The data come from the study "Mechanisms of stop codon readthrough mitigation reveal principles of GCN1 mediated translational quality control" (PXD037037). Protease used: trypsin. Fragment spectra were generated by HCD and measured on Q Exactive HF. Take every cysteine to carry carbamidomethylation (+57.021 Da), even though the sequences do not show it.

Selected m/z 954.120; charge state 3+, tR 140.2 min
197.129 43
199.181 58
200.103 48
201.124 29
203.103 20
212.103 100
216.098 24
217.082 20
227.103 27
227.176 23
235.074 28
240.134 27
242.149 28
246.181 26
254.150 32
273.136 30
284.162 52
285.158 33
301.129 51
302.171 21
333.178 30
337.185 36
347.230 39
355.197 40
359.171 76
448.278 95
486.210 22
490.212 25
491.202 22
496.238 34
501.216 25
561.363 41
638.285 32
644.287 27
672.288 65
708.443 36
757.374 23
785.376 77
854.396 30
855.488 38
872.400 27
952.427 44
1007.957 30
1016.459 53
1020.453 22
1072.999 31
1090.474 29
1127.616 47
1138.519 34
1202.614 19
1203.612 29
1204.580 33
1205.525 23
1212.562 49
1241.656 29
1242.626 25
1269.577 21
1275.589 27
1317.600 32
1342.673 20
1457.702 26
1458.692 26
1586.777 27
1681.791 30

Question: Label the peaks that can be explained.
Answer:
246.18,y2
347.23,y3
448.28,y4
561.36,y5
708.44,y6
855.49,y7
1127.62,y10
1241.66,y11
1457.70,y13
301.13,b2
486.21,b5
672.29,b6
785.38,b7
872.40,b8
1090.47,b10
638.29,b12²⁺
854.40,b8-H2O
501.22,b9-H2O²⁺
273.14,a2
757.37,a7
200.10,int. AGA
284.16,int. TTV-H2O
302.17,int. TTV

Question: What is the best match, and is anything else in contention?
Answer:
  HYGAGWLSM(ox)ANAGADTNGSQFFITTVK, probability 99%

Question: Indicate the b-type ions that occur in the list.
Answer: b2, b5, b6, b7, b8, b10 and b12.